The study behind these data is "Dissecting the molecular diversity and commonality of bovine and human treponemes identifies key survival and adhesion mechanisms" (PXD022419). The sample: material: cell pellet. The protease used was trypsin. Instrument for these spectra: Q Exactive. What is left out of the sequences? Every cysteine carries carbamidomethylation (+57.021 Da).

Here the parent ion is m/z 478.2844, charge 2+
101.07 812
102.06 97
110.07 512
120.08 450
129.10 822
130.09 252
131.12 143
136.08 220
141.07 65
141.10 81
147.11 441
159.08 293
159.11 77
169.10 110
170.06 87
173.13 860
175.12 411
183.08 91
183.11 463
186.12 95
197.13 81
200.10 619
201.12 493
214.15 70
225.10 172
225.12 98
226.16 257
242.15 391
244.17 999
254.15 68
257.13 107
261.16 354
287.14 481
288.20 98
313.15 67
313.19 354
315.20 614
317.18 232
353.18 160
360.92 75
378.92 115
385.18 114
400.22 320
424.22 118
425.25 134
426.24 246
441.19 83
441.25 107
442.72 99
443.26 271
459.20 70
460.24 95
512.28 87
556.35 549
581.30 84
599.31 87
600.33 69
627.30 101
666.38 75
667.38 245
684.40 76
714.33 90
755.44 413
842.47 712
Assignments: 101.07 Imm-Q | 129.10 y1-H2O | 130.09 y1-NH3 | 141.07 internal SA-H2O | 141.10 internal AP-CO | 147.11 y1 | 159.08 internal SA | 169.10 internal AP | 173.13 a2 | 183.11 b2-H2O | 200.10 internal AQ | 201.12 b2 | 214.15 internal QI-CO | 226.16 y2-H2O | 242.15 internal QI | 244.17 y2 | 254.15 b3-H2O | 287.14 internal SAQ | 313.19 internal AQI | 315.20 y3 | 400.22 b4 | 425.25 y4-H2O | 426.24 y4-NH3 | 441.25 internal AQIQ | 443.26 y4 | 556.35 y5 | 667.38 y6-NH3 | 684.40 y6 | 755.44 y7 | 842.47 y8
Suggested sequence: ISAQIQAPK (confidence 0.99)
Mods: none
Chemical formula: C42H74N12O13
Calculated mass: 954.5498 Da
Explained intensity: 70%
Backbone bonds with an ion: 8 of 8
From protein: YbbR-like domain-containing protein (FUT82_13525, A0A0B7GU25)
Order not shown by the fragments: none